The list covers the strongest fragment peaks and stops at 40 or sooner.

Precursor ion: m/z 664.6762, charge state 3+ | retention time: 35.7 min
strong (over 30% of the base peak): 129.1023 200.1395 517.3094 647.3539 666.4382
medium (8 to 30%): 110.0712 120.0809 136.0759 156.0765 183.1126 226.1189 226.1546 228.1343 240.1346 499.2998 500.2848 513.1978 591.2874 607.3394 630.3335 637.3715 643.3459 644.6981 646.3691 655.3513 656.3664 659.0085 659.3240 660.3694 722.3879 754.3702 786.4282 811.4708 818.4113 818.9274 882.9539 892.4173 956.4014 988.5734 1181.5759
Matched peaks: y4 513.20 | y8 956.40 | y10++ +PK 591.29 | y13++ +IVN 754.37 | y14++ +K 818.41 | y15++ +E 882.95 | b2 +NL 228.13 | b7 811.47 | y14-CH4SO++ 786.43 | a2 200.14 | parent-CH4SO+++ 643.35 | parent-NH3+++ 659.01 | immonium Y 136.08
ID: NLEKIVNPKGEEKPSM[+15.9949]Y, probability 0.90
Formula: C87H142N22O29S | Theoretical neutral mass: 1991.0034 Da | Mass error: +1.7 ppm | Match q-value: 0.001 | Precursor neutral mass: 1991.007 Da | Residues whose order the peaks leave open: N1-L2, I5-N7, P8-K9, G10-K13, P14-Y17

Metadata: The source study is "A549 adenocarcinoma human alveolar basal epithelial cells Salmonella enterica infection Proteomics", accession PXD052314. Organisms in this study: Escherichia coli and Homo sapiens. Sample details: strain: A549; material: cells. No protease was added before measurement. The instrument was Orbitrap Exploris 480, and the fragmentation method was HCD.